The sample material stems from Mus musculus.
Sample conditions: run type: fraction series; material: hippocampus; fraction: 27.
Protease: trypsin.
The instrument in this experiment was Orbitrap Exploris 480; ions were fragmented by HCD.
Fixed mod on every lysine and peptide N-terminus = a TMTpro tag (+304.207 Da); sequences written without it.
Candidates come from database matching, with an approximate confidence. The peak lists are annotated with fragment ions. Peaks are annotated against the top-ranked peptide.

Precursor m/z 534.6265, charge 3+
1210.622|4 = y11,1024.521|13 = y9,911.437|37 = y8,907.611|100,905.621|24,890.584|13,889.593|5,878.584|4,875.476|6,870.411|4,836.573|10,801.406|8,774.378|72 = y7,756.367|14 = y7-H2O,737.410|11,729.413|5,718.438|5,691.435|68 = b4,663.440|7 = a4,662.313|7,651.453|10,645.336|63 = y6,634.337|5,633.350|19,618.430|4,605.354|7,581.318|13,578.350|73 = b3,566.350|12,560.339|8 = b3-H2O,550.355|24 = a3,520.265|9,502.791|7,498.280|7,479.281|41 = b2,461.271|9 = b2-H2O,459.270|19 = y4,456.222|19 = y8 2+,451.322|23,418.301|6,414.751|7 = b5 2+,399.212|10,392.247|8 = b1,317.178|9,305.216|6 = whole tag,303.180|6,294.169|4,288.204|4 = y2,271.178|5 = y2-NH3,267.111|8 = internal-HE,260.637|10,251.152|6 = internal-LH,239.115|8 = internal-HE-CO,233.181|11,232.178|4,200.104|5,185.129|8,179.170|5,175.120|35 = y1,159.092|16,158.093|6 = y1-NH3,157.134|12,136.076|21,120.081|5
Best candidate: SSVLHEGEGNIR, probability 0.99
Molecular formula: C61[13C]7H113N19[15N]2O23
Calculated monoisotopic mass: 1600.8494 Da
Intensity explained: 56%
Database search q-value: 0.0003
Protein match: Vacuolar protein sorting-associated protein 41 homolog (Vps41, Q5KU39)
Taxon: Mus musculus